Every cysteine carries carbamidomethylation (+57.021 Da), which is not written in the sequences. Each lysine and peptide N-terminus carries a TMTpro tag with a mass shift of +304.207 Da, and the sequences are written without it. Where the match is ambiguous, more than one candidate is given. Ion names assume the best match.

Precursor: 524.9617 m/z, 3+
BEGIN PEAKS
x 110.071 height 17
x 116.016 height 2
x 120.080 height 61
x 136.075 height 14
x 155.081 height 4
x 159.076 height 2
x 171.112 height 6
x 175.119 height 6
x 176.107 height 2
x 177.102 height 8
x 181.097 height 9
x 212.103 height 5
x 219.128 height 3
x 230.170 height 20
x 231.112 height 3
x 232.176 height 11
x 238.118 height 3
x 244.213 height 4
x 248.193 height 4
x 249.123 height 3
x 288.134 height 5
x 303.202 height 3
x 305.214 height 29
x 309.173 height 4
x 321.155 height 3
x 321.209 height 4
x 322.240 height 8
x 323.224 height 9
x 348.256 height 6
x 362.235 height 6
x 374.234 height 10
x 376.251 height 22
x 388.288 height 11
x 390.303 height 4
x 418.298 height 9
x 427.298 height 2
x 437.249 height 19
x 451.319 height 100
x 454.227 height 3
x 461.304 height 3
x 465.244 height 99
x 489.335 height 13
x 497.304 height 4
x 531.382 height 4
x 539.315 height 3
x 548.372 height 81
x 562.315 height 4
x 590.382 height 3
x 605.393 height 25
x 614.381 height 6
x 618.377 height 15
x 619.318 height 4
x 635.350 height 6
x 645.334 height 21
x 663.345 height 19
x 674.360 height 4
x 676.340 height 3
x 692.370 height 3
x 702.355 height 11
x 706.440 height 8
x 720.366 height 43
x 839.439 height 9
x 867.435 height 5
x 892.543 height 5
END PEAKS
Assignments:
ion	m/z
immonium F	120.080
int(GP)	155.081
int(TG)	159.076
int(FT-18)	231.112
int(FT)	249.123
y3(2+)	303.202
intact tag	305.214
a1	437.249
y1	451.319
b1	465.244
y2	548.372
y3	605.393
a3	635.350
b3-18	645.334
b3	663.345
a4	692.370
b4-18	702.355
y4	706.440
b4	720.366
a5	839.439
b5	867.435
Possible identities:
1) CPTGFTGPK, 99%
Chemical formula: C58[13C]14H115N13[15N]4O19S
Calculated monoisotopic mass: 1571.8627 Da
Intensity explained: 66%
Bonds covered: 7 of 8
Protein's organism: Mus musculus
Precursor neutral mass: 1571.863 Da
Order not fixed by the main ion series: P2-T3

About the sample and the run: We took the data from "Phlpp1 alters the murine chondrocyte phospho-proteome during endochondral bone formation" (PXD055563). The analysed material came from Mus musculus. Recorded for this sample: material: chondrocytes; extract: total protein (unenriched); fraction: 12. Digestion of the proteins employed trypsin. The spectra were recorded on Orbitrap Fusion Lumos.